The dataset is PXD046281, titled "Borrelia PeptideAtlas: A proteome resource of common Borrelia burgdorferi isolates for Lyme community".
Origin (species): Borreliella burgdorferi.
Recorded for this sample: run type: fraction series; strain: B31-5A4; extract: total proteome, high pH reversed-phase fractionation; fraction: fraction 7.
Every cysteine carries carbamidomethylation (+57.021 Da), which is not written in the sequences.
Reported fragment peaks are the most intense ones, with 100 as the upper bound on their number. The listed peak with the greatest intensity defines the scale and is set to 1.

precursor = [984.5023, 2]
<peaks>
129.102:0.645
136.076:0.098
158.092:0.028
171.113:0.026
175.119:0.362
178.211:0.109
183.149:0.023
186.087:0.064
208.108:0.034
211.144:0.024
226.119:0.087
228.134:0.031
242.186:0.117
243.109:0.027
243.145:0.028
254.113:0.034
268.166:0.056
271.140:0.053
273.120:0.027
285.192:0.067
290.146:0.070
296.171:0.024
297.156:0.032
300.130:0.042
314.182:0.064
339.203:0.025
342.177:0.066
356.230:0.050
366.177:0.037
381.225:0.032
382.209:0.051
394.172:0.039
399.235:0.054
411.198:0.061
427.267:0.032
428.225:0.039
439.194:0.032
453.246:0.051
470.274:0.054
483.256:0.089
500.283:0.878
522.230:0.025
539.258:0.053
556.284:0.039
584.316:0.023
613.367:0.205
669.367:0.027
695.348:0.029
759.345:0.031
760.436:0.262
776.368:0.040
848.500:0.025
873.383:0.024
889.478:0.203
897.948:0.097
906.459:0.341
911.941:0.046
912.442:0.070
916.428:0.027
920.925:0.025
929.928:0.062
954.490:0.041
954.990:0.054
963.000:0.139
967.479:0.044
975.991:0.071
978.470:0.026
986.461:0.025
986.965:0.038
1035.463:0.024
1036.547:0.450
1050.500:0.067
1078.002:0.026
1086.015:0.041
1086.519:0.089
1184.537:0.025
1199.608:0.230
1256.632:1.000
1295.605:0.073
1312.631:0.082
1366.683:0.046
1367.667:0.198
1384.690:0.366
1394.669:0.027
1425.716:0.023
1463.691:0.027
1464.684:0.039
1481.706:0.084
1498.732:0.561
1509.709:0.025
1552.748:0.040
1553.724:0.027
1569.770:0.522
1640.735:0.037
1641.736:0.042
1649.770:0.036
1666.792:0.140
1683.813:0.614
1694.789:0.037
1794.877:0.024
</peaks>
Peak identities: {"y1": 175.119, "y2": 290.146, "y4": 500.283, "y5": 613.367, "y6": 760.436, "y7": 889.478, "y8": 1036.547, "y9": 1199.608, "y10": 1256.632, "y11": 1384.690, "y12": 1498.732, "y13": 1569.770, "y14": 1683.813, "y15++": 906.459, "y1-NH3": 158.092, "y2-NH3": 273.120, "y4-NH3": 483.256, "y11-H2O": 1366.683, "y11-NH3": 1367.667, "y12-NH3": 1481.706, "y13-NH3": 1552.748, "y14-NH3": 1666.792, "y15-NH3": 1794.877, "y15-NH3++": 897.948, "internal LP-CO": 183.149, "internal NA": 186.087, "internal LP": 211.144, "internal NQ": 243.109, "internal KN": 243.145, "internal NAN": 300.130, "internal KNA": 314.182, "internal KNAN": 428.225, "immonium Y": 136.076}
Candidate: [+42.0106]-IKNANQGYFEFLPIDR isolated at M+1 [moderate]; or [+42.0106]-IKN[+0.9840]ANQGYFEFLPIDR [very low]
Either deamidation, or the instrument picked a heavier isotope.